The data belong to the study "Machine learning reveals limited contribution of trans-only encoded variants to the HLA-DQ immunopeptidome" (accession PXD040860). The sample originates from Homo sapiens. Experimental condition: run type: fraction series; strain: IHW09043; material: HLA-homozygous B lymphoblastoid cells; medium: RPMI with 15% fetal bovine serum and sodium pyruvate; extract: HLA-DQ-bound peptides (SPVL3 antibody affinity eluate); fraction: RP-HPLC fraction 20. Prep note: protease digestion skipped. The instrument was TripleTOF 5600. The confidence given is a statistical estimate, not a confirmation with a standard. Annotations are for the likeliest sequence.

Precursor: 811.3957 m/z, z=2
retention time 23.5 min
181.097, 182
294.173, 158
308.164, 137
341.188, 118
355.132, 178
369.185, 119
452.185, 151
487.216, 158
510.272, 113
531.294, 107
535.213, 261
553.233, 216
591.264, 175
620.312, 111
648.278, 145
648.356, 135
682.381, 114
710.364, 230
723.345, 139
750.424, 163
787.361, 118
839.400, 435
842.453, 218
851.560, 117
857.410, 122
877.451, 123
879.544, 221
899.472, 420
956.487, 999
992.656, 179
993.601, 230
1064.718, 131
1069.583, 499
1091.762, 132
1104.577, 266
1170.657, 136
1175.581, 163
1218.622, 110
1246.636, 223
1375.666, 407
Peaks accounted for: 842.453 (y8+); 899.472 (y9+); 956.487 (y10+); 1069.583 (y11+); 355.132 (b3+); 452.185 (b4+); 553.233 (b5+); 723.345 (b7+); 1104.577 (b11+); 1175.581 (b12+); 1246.636 (b13+); 1375.666 (b14+); 535.213 (b5-H2O+)
What it could be:
* [Gln->pyro-Glu]-QQDPTLGGPARAAEEV, very strong
Mods: cyclisation to pyroglutamate on the N-terminus | Formula: C68H108N20O26 | Monoisotopic mass: 1620.7744 Da | Precursor error: +1.5 ppm | Bond coverage: 10 of 15 | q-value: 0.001 | Taxon: Homo sapiens | Order not shown by the fragments: Q1-D3, P9-R11, E15-V16